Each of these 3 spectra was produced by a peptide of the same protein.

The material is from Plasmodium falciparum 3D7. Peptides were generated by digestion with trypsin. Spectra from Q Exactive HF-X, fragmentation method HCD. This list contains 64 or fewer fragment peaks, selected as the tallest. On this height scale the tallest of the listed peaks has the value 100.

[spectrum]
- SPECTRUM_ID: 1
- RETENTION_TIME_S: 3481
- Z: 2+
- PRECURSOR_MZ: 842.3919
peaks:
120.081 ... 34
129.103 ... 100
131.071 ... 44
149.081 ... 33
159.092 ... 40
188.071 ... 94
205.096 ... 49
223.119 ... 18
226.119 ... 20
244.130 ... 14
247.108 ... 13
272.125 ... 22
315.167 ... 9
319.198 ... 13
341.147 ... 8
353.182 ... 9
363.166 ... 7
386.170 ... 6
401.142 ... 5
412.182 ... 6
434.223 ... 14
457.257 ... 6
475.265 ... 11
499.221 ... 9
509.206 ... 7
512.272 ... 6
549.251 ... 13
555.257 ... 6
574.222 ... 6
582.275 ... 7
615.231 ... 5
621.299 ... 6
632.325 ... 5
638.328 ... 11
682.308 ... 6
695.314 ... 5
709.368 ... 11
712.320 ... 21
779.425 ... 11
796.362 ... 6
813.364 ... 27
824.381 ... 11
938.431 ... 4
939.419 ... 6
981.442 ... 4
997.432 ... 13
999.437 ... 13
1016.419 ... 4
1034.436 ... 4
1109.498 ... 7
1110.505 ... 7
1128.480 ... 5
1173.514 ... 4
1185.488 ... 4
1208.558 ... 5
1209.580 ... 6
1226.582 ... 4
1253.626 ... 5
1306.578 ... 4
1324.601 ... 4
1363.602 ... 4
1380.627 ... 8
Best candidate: AFKQYANDNGVDGVW (confidence 0.99)
Assignments: y1 = 205.096; b4 = 475.265; b5 = 638.328; b6 = 709.368; b8 = 938.431; b10 = 1109.498; b10++ = 555.257; b11 = 1208.558; b13 = 1380.627; b4-H2O = 457.257; b5-NH3 = 621.299; b12-NH3 = 1306.578; b13-NH3 = 1363.602; b13-NH3++ = 682.308; internal-GVD = 272.125; internal-QYA = 363.166; internal-NDNG = 401.142; imm F = 120.081; imm W = 159.092; b10 iso1 = 1110.505

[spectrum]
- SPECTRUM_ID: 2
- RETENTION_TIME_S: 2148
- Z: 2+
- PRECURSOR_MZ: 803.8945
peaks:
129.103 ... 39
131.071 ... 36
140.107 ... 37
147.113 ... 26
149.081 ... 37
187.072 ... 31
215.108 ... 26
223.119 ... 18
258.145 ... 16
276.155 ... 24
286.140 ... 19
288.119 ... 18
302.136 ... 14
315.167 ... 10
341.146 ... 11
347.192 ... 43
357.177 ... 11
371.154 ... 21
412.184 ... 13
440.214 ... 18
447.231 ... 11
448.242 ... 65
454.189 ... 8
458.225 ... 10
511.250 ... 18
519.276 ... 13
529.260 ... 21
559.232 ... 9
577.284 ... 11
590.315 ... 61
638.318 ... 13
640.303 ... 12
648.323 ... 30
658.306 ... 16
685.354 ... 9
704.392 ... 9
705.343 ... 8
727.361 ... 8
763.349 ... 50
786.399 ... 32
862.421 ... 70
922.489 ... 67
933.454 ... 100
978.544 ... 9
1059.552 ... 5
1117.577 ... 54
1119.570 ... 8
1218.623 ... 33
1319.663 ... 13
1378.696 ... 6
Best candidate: GETTTK[Propionyl]AVDAETAEK (confidence 0.90)
Assignments: y1 = 147.113; y2 = 276.155; y3 = 347.192; y4 = 448.242; y5 = 577.284; y6 = 648.323; y7 = 763.349; y8 = 862.421; y9 = 933.454; y10 = 1117.577; y11 = 1218.623; y12 = 1319.663; b2 = 187.072; b3 = 288.119; y1-H2O = 129.103; y2-H2O = 258.145; y9-H2O++ = 458.225; b4-H2O = 371.154; b7-H2O = 727.361; internal-AVD = 286.140; internal-AET = 302.136; internal-AVDA = 357.177

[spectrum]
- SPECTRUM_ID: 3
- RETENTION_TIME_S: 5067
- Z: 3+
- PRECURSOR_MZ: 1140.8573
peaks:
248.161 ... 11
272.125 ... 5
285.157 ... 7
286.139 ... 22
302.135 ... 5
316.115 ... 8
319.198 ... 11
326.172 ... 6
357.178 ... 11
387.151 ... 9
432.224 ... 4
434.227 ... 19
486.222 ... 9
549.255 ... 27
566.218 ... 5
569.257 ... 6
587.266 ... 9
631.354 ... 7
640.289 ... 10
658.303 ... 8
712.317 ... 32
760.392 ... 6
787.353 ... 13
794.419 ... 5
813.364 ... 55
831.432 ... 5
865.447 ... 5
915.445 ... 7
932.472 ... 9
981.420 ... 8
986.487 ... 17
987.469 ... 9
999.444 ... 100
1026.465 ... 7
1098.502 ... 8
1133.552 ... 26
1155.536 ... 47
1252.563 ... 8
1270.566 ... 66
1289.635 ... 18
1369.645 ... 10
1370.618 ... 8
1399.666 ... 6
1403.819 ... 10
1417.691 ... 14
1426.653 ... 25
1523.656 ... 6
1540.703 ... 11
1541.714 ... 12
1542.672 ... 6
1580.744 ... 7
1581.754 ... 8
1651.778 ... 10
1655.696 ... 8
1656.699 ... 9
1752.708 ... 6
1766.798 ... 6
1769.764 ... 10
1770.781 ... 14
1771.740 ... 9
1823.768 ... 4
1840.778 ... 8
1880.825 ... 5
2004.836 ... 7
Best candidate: AVDAETAEKAFK[Formyl]QYANDNGVDGVWTYDDATK (confidence 0.90)
Assignments: y2 = 248.161; y3 = 319.198; y4 = 434.227; y5 = 549.255; y6 = 712.317; y7 = 813.364; y8 = 999.444; y9 = 1098.502; y10 = 1155.536; y11 = 1270.566; y12 = 1369.645; y13 = 1426.653; y14 = 1540.703; y15 = 1655.696; y16 = 1769.764; y17 = 1840.778; b3 = 286.139; b4 = 357.178; b5 = 486.222; b6 = 587.266; b7 = 658.303; b8 = 787.353; b9 = 915.445; b10 = 986.487; b11 = 1133.552; b12 = 1289.635; b13 = 1417.691; b14 = 1580.744; b15 = 1651.778; b19++ = 1026.465; y8-H2O = 981.420; y11-H2O = 1252.563; y14-NH3 = 1523.656; y16-NH3 = 1752.708; y17-NH3 = 1823.768; b6-H2O = 569.257; b7-H2O = 640.289; b13-H2O = 1399.666; b28-H2O++ = 1542.672; internal-GVD = 272.125; internal-K[Formyl]Q = 285.157; internal-AET = 302.135; internal-DAE = 316.115; internal-FK[Formyl]Q = 432.224; y14 iso1 = 1541.714; b14 iso1 = 1581.754; y15 iso1 = 1656.699; y16 iso1 = 1770.781

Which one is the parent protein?
Immunoglobulin G-binding protein G (spg, P06654, Streptococcus sp.).

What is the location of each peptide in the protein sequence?
GETTTKAVDAETAEK (310-324), AVDAETAEKAFKQYANDNGVDGVWTYDDATK (316-346), AFKQYANDNGVDGVW (325-339).

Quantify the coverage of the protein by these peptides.
37 of 448 residues covered (8%).